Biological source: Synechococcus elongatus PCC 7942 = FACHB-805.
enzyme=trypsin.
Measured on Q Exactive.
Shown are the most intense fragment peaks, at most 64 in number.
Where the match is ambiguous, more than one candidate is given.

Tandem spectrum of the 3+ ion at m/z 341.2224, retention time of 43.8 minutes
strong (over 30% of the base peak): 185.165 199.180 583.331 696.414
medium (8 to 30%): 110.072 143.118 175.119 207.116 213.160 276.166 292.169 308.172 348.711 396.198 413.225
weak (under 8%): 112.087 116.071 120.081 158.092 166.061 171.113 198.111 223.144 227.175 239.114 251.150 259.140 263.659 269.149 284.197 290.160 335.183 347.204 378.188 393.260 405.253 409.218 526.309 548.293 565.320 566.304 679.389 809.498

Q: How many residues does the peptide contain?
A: It has 9 residues.

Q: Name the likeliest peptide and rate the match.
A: LVLIGIHTR - near certain

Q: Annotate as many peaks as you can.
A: y5+ at 583.331, a2+ at 185.165, internal LI-CO at 199.180, y6+ at 696.414, y3+ at 413.225, imm H at 110.072, y1+ at 175.119, b2+ at 213.160, y3++ at 207.116, y2+ at 276.166, y5++ at 292.169, y6++ at 348.711, y3-NH3+ at 396.198, internal GIH at 308.172, internal IG-CO at 143.118, y5-NH3+ at 566.304, y4+ at 526.309, internal LI at 227.175, internal LIG at 284.197, y4++ at 263.659, y1-NH3+ at 158.092, internal HT at 239.114, internal IH at 251.150, y7+ at 809.498, y5-H2O+ at 565.320, internal IG at 171.113, y3-H2O++ at 198.111, internal GIHT at 409.218, y2-NH3+ at 259.140, y6-NH3+ at 679.389, y7++ at 405.253, imm R-NH3 at 112.087

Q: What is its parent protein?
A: Bifunctional protein PyrR (pyrR, Q31NM0), residues 35 to 43.